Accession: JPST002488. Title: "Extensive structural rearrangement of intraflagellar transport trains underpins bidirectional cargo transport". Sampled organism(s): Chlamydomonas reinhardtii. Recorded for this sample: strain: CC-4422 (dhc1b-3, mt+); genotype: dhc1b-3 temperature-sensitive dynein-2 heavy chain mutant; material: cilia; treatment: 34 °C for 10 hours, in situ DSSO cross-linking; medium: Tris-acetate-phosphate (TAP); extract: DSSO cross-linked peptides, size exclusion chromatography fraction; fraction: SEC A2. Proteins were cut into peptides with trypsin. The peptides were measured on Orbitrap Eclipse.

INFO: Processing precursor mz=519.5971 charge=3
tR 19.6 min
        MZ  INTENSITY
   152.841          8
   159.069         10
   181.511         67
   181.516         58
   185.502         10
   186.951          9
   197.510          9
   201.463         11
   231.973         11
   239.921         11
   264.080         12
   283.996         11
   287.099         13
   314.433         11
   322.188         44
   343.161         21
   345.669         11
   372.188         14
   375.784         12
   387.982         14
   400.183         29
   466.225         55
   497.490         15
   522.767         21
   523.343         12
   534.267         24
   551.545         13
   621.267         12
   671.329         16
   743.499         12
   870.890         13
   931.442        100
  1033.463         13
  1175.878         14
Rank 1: IGDNIIPYHPDFR
Reliability: 0.99
Monoisotopic mass: 1555.7783 Da; Precursor error: -5.7 ppm; Backbone bonds with an ion: 6 of 12; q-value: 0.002; From protein: Uncharacterized protein (CHLRE_09g392282v5, A0A2K3DE97); Protein positions: 3196-3208; Taxon: Chlamydomonas reinhardtii; Measured neutral mass: 1555.769 Da
Fragment matches: 287.099 [int. GDN] | 322.188 [y2] | 343.161 [int. DNI] | 372.188 [a4] | 400.183 [b4] | 466.225 [y7 2+] | 522.767 [y8 2+] | 534.267 [y4] | 671.329 [y5] | 931.442 [y7]